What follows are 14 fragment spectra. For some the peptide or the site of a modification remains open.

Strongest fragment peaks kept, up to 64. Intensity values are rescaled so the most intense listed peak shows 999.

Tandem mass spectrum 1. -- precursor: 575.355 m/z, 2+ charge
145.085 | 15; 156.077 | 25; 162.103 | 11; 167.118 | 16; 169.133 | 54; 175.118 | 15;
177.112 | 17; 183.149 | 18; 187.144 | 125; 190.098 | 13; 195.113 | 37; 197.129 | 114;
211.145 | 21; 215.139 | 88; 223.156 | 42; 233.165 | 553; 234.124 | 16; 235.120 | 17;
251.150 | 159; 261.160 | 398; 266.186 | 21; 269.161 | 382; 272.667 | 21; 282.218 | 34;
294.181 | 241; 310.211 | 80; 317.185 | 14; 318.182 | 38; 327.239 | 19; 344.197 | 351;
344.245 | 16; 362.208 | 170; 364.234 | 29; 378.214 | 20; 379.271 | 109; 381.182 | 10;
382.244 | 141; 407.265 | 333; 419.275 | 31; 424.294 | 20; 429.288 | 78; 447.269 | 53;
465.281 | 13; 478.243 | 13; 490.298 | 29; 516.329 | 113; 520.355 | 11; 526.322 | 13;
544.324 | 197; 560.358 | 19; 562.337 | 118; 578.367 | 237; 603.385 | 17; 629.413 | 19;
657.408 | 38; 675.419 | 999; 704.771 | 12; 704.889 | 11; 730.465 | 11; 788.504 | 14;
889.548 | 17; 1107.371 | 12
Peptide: FLTLPPVLHL, 99%
Modified residues: none | Explained intensity: 82% | Observed mass: 1148.695 Da | Termini: one end was not made by the enzyme
Marked peaks: 269.16 (y2) | 382.24 (y3) | 578.37 (y5) | 675.42 (y6) | 788.50 (y7) | 889.55 (y8) | 261.16 (b2) | 362.21 (b3) | 251.15 (y2-H2O) | 364.23 (y3-H2O) | 344.20 (b3-H2O) | 233.17 (a2) | 167.12 (PP-CO internal) | 169.13 (PV-CO internal) | 183.15 (LP-CO internal) | 187.14 (LT-CO internal) | 195.11 (PP internal) | 197.13 (PV internal) | 211.15 (LP internal) | 215.14 (LT internal) | 294.18 (PPV internal) | 310.21 (PVL internal) | 407.27 (LPPV internal) | 447.27 (PVLH internal) | 544.32 (PPVLH internal)

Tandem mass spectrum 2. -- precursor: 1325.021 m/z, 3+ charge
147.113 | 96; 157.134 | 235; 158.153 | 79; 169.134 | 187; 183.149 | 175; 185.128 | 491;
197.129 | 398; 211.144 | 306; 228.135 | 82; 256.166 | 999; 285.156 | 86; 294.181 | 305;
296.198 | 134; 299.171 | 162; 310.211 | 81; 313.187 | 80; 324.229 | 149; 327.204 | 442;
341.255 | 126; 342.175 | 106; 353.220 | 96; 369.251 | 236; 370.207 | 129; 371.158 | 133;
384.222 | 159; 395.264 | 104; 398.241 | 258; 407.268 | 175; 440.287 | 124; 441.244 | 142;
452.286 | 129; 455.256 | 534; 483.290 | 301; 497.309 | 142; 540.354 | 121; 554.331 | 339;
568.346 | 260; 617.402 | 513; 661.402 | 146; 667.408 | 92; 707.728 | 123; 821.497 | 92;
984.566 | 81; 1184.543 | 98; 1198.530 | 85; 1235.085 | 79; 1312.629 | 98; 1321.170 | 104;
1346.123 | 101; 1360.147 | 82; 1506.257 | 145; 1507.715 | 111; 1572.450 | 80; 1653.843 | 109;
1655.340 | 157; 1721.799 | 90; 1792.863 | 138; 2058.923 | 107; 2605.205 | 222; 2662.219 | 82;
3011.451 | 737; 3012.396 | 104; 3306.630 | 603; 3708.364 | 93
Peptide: AIAIAAGVPVVPGTDAPITSLHEAHEFSNTYGFPIIFK plus a sodium ion in place of a proton (+21.982 Da), site not determined, 40%
Observed mass: 3972.041 Da
Marked peaks: 147.11 (y1) | 294.18 (y2) | 407.27 (y3) | 617.40 (y5) | 821.50 (y7) | 984.57 (y8) | 1721.80 (y14) | 1792.86 (y15) | 1321.17 (y23(2+)) | 3011.45 (y27) | 1506.26 (y27(2+)) | 3306.63 (y30) | 1653.84 (y30(2+)) | 185.13 (b2) | 256.17 (b3) | 369.25 (b4) | 440.29 (b5) | 568.35 (b7) | 667.41 (b8) | 1312.63 (y23-NH3(2+)) | 157.13 (a2) | 341.26 (a4) | 540.35 (a7) | 169.13 (VP-CO internal) | 183.15 (PI-CO internal) | 197.13 (VP internal) | 211.14 (PI internal) | 228.14 (AGV internal) | 296.20 (VPV internal) | 299.17 (AAGV internal) | 313.19 (IAAG internal) | 324.23 (PII internal) | 327.20 (AIAA internal) | 353.22 (GVPV internal) | 371.16 (PGTD internal) | 395.26 (VPVV internal)

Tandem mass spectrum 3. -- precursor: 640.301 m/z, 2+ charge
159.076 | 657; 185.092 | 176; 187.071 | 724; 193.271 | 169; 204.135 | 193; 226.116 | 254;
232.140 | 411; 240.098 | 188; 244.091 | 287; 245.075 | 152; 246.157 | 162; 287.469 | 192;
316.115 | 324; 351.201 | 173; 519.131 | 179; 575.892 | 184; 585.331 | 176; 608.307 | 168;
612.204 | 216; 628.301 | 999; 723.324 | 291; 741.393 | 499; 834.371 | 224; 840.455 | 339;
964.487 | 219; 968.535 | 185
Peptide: DAELQDQEFGK, 90%
Modified residues: none | Explained intensity: 38% | Observed mass: 1278.587 Da
Marked peaks: 204.14 (y2) | 351.20 (y3) | 608.31 (y5) | 723.32 (y6) | 964.49 (y8) | 187.07 (b2) | 316.12 (b3) | 834.37 (y7-NH3) | 159.08 (a2)

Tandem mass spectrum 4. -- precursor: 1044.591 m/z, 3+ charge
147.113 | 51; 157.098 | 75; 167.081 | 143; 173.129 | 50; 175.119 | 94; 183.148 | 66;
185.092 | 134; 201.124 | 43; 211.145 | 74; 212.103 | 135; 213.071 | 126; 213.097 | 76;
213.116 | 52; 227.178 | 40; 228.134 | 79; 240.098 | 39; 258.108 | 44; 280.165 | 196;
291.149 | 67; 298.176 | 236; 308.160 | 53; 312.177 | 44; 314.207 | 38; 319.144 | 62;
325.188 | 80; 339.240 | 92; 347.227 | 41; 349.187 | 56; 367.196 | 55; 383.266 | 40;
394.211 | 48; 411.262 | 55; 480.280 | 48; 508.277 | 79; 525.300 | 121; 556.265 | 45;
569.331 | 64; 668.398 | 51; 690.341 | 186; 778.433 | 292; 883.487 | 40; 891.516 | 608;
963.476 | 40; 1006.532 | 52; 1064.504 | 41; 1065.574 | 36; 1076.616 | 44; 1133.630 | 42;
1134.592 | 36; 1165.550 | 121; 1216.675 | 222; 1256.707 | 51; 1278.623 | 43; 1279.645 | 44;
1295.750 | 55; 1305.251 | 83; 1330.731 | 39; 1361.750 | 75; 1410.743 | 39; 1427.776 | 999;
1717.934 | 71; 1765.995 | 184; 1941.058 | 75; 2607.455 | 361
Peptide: PSLLNPTGSILVSSPLKPNPLDLPQLQHR, 99%
Modified residues: none | Explained intensity: 71% | Observed mass: 3130.751 Da
Marked peaks: 175.12 (y1) | 312.18 (y2) | 778.43 (y6) | 891.52 (y7) | 1006.53 (y8) | 1216.68 (y10) | 1330.73 (y11) | 1427.78 (y12) | 1766.00 (y15) | 1076.62 (y19(2+)) | 2607.46 (y24) | 185.09 (b2) | 298.18 (b3) | 411.26 (b4) | 525.30 (b5) | 1410.74 (y12-NH3) | 167.08 (b2-H2O) | 280.17 (b3-H2O) | 508.28 (b5-NH3) | 157.10 (a2) | 383.27 (a4) | 173.13 (SL-CO internal) | 183.15 (PL-CO internal) | 201.12 (SL internal) | 211.15 (PL internal) | 212.10 (NP internal) | 228.13 (LN internal) | 314.21 (SLL internal) | 325.19 (LNP internal) | 339.24 (PLK internal) | 569.33 (PTGSIL internal)

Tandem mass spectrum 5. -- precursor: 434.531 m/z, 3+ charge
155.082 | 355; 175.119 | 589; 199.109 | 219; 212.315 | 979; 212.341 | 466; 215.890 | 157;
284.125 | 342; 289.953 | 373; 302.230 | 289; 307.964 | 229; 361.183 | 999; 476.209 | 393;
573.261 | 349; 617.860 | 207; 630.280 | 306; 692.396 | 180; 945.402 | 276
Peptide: MKPGEEGPDGER, 99%
Modified residues: none | Explained intensity: 54% | Observed mass: 1300.571 Da | Termini: one end was not made by the enzyme
Marked peaks: 175.12 (y1) | 361.18 (y3) | 476.21 (y4) | 573.26 (y5) | 630.28 (y6) | 945.40 (y9) | 155.08 (PG internal) | 284.13 (PGE internal)

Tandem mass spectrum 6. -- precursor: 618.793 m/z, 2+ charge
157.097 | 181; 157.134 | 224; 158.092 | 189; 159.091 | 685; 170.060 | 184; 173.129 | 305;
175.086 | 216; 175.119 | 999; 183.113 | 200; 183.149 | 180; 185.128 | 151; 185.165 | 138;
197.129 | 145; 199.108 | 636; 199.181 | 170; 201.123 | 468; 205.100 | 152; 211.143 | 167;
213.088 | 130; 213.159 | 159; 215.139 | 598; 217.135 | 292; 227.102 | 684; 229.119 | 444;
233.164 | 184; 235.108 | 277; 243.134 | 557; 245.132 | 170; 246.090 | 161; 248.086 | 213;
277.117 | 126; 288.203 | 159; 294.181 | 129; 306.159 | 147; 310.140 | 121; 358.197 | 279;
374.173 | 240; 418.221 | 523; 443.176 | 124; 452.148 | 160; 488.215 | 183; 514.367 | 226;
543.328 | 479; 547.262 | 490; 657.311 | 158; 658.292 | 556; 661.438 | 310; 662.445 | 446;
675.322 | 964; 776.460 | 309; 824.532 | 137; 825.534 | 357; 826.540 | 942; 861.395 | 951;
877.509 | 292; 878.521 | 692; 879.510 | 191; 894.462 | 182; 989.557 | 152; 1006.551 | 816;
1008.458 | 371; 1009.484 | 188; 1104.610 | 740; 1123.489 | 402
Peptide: LDFWQEGWR, 99%
Modified residues: none | Explained intensity: 33% | Observed mass: 1235.571 Da | Termini: one end was not made by the enzyme
Marked peaks: 175.12 (y1) | 418.22 (y3) | 547.26 (y4) | 675.32 (y5) | 861.40 (y6) | 1008.46 (y7) | 1123.49 (y8) | 229.12 (b2) | 158.09 (y1-NH3) | 657.31 (y5-H2O) | 658.29 (y5-NH3) | 201.12 (a2) | 159.09 (Imm-W)

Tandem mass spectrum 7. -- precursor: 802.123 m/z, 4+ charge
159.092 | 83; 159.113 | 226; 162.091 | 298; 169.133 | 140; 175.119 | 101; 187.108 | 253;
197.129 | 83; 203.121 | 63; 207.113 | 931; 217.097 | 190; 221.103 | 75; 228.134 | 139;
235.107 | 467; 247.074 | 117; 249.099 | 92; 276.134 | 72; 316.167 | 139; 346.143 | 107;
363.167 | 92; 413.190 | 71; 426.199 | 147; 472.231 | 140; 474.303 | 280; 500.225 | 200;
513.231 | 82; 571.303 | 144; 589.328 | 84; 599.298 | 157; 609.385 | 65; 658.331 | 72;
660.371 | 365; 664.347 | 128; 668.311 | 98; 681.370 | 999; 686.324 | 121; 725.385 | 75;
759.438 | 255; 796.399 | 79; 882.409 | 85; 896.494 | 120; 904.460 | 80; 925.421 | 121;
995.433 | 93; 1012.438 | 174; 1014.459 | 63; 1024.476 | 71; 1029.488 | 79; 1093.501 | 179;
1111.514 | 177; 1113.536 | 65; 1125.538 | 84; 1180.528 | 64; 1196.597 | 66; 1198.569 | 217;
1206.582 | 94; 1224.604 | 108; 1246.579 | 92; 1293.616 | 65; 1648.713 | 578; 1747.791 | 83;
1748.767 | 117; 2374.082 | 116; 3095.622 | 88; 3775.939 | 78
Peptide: FSVSFQHPVNDSLVCVVM[Oxidation]D[Dehydrated]VQDSTHVSCK, 10%; else FSVSFQHPVNDSLVCVVM[Oxidation]DVQD[Dehydrated]STHVSCK, 10%; else FSVSFQHPVNDSLVCVVM[Oxidation]DVQDS[Dehydrated]THVSCK, 5%; else FSVSFQHPVNDSLVCVVM[Oxidation]DVQDSTHVS[Dehydrated]CK, 5%
Observed mass: 3204.463 Da
Marked peaks for the first candidate: 1648.71 (y15) | 1747.79 (y16) | 235.11 (b2) | 1246.58 (y23-H2O(2+)) | 217.10 (b2-H2O) | 316.17 (b3-H2O) | 1125.54 (b10-H2O) | 207.11 (a2) | 363.17 (SFQ internal) | 413.19 (FQH internal) | 426.20 (PVND internal) | 500.23 (SFQH internal) | 513.23 (PVNDS internal)

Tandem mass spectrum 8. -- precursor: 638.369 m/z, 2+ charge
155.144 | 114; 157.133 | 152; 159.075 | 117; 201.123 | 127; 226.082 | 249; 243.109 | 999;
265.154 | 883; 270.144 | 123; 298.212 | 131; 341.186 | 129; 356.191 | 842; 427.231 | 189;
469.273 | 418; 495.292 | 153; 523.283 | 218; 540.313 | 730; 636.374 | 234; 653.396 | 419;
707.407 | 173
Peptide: NQLLAIASSLFV, 99%
Modified residues: none | Explained intensity: 87% | Observed mass: 1274.723 Da | Termini: one end was not made by the enzyme
Marked peaks: 265.15 (y2) | 243.11 (b2) | 356.19 (b3) | 469.27 (b4) | 540.31 (b5) | 653.40 (b6) | 226.08 (b2-NH3) | 523.28 (b5-NH3) | 636.37 (b6-NH3) | 707.41 (b7-NH3) | 159.08 (AS internal) | 201.12 (SL internal) | 298.21 (LLA internal)

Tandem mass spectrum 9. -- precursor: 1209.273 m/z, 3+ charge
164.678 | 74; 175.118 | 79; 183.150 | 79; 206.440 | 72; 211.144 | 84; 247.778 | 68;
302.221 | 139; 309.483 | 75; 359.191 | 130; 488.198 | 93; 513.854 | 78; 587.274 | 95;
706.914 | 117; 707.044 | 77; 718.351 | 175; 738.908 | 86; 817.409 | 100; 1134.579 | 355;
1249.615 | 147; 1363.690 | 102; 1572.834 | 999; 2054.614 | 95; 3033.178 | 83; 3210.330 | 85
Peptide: SSLAQPQMM[Oxidation]VVSDVADMFVPLLDGFLVNVNESR as its M+1 isotope, 20%; else SSLAQPQM[Oxidation]MVVSDVADMFVPLLDGFLVNVNESR as its M+1 isotope, 20%; else SSLAQPQMMVVSDVADM[Oxidation]FVPLLDGFLVNVNESR as its M+1 isotope, 15%
Observed mass: 3624.797 Da (M+1 peak)
Marked peaks for the first candidate: 175.12 (y1) | 718.35 (y6) | 817.41 (y7) | 1134.58 (y10) | 1249.62 (y11) | 1572.83 (y14) | 359.19 (b4) | 587.27 (y5-NH3) | 183.15 (PL-CO internal) | 211.14 (PL internal)

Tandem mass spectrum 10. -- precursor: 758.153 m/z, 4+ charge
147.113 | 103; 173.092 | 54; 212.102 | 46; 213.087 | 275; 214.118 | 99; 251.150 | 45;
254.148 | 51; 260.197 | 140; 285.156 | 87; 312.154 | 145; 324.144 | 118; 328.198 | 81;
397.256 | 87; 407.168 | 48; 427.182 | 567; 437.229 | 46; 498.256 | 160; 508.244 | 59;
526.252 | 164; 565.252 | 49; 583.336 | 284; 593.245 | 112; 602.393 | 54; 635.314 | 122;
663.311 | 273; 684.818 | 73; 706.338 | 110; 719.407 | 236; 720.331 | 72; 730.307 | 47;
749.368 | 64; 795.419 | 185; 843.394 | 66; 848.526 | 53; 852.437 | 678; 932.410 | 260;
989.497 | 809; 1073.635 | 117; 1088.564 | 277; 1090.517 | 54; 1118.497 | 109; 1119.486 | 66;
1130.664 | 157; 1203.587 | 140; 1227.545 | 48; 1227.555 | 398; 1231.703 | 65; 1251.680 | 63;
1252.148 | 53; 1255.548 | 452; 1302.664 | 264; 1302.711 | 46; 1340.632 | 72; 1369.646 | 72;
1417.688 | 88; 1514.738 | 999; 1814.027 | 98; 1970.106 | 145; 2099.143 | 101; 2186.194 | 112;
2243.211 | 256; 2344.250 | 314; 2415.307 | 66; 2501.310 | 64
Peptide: GGLGATASATGSEGVNLHRPQVHIPSLGFAK, 90%
Modified residues: none | Explained intensity: 15% | Observed mass: 3028.583 Da
Marked peaks: 147.11 (y1) | 719.41 (y7) | 1814.03 (y16) | 1970.11 (y18) | 2099.14 (y19) | 2186.19 (y20) | 2243.21 (y21) | 2344.25 (y22) | 2415.31 (y23) | 1251.68 (y24(2+)) | 285.16 (b4)

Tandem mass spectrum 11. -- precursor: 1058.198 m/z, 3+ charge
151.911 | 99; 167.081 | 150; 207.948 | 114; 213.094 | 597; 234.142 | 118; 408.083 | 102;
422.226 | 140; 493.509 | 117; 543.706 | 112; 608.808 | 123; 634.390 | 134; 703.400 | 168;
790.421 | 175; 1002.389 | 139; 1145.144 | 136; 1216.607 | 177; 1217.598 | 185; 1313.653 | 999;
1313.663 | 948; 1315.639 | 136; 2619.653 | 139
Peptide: ATGPVLISTADFEGPM[Oxidation]PSAPPEAESPLASTSK as its M+1 isotope, 60%
Observed mass: 3171.572 Da (M+1 peak)
Marked peaks: 234.14 (y2) | 422.23 (y4) | 703.40 (y7) | 1216.61 (y12) | 608.81 (y12(2+)) | 1313.66 (y13) | 634.39 (b7-H2O)

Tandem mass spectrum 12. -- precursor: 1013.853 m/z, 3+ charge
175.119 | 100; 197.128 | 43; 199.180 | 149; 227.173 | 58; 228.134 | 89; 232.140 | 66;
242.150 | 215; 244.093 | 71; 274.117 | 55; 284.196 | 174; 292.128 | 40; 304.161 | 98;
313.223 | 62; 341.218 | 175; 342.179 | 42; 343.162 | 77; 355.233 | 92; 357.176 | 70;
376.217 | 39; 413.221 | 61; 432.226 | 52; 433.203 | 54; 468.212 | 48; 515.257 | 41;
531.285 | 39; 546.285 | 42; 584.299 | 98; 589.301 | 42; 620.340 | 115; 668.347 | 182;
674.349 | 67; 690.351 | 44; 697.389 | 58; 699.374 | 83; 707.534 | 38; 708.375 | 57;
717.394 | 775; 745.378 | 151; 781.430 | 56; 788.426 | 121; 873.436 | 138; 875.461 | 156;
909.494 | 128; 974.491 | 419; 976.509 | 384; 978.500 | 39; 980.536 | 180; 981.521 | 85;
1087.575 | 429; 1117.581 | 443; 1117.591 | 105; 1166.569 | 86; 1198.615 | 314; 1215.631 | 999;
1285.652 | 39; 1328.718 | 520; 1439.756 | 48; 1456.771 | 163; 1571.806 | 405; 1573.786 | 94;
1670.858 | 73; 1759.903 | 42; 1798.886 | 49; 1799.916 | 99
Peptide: LQVEHTVTEEITDVDLVHAQIHVAEGR as its M+1 isotope, 85%
Modified residues: none | Explained intensity: 18% | Observed mass: 3038.537 Da (M+1 peak)
Marked peaks: 175.12 (y1) | 232.14 (y2) | 432.23 (y4) | 531.29 (y5) | 668.35 (y6) | 781.43 (y7) | 909.49 (y8) | 980.54 (y9) | 1117.59 (y10) | 1759.90 (y16) | 242.15 (b2) | 341.22 (b3) | 304.16 (b5(2+)) | 708.38 (b6) | 1166.57 (b10) | 589.30 (b5-H2O) | 690.35 (b6-H2O) | 313.22 (a3)

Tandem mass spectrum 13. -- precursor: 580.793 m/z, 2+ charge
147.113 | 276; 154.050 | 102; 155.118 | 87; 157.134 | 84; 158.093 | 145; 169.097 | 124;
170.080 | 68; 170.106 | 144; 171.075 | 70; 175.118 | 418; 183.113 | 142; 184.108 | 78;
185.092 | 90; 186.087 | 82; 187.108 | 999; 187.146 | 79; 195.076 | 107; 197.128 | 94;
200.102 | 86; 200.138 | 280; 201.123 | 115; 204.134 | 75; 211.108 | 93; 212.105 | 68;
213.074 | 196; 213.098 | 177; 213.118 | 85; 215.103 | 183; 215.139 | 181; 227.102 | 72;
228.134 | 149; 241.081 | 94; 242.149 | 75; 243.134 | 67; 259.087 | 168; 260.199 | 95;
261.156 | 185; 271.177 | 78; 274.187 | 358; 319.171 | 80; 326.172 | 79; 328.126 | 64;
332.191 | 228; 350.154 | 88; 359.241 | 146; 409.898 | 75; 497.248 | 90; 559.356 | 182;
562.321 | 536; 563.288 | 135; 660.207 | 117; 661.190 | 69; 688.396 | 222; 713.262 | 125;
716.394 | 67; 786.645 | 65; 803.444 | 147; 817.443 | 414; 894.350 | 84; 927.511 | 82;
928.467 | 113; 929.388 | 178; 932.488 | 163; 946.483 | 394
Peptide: DVEEESLALR, 99%
Modified residues: none | Explained intensity: 33% | Observed mass: 1159.571 Da | Termini: one end was not made by the enzyme
Marked peaks: 175.12 (y1) | 359.24 (y3) | 559.36 (y5) | 688.40 (y6) | 817.44 (y7) | 946.48 (y8) | 215.10 (b2) | 158.09 (y1-NH3) | 271.18 (y2-NH3) | 928.47 (y8-H2O) | 187.11 (a2)

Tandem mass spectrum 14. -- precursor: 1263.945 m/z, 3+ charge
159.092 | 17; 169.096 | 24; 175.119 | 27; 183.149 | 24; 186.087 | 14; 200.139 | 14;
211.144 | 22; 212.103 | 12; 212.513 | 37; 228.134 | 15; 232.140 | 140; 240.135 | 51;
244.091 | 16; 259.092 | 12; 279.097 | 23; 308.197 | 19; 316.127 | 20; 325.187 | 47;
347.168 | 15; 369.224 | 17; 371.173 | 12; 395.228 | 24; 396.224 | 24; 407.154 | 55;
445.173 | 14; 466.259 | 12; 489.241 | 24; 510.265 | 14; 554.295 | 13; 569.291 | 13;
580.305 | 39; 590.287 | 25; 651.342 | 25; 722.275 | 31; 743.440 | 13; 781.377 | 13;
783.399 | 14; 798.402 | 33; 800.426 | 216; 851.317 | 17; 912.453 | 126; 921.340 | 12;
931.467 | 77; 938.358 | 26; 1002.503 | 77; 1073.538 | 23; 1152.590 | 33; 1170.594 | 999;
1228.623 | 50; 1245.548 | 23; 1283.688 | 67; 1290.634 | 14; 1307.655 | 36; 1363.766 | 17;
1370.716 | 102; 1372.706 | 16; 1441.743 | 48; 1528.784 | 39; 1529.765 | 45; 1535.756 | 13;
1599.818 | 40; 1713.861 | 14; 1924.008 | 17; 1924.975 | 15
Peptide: YDQWEESPPLSANAFNP[Oxidation]LNASASLPAAMPITAADGR as its M+1 isotope, 40%; else YDQWEESP[Oxidation]PLSANAFNPLNASASLPAAMPITAADGR as its M+1 isotope, 25%; else YDQWEESPP[Oxidation]LSANAFNPLNASASLPAAMPITAADGR as its M+1 isotope, 25%
Observed mass: 3788.813 Da (M+1 peak)
Marked peaks for the first candidate: 175.12 (y1) | 232.14 (y2) | 347.17 (y3) | 489.24 (y5) | 590.29 (y6) | 800.43 (y8) | 931.47 (y9) | 1002.50 (y10) | 1073.54 (y11) | 1170.59 (y12) | 1283.69 (y13) | 1370.72 (y14) | 1441.74 (y15) | 1528.78 (y16) | 1599.82 (y17) | 1713.86 (y18) | 279.10 (b2) | 407.15 (b3) | 722.28 (b5) | 851.32 (b6) | 938.36 (b7) | 1245.55 (b10) | 783.40 (y8-NH3) | 1152.59 (y12-H2O) | 921.34 (b7-NH3) | 169.10 (PA internal) | 183.15 (PL-CO internal) | 186.09 (AN internal) | 200.14 (LN-CO internal) | 211.14 (PL internal) | 228.13 (LN internal) | 240.14 (PAA internal) | 244.09 (DQ internal) | 259.09 (EE internal) | 308.20 (PPL internal) | 316.13 (WE internal) | 371.17 (PAAM internal) | 395.23 (SPPL internal) | 445.17 (WEE internal) | 554.30 (PLSANA internal) | 569.29 (PITAAD internal) | 580.31 (PPLSAN internal) | 159.09 (Imm-W)

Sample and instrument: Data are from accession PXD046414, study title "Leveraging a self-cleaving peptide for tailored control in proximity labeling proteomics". Source species: Homo sapiens. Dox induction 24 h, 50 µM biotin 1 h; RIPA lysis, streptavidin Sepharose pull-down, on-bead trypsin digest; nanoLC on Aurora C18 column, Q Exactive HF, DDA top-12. Proteolysis: trypsin. Which instrument? Q Exactive HF. Fragment m/z values are singly charged equivalents where a charge could be assigned, and as recorded otherwise.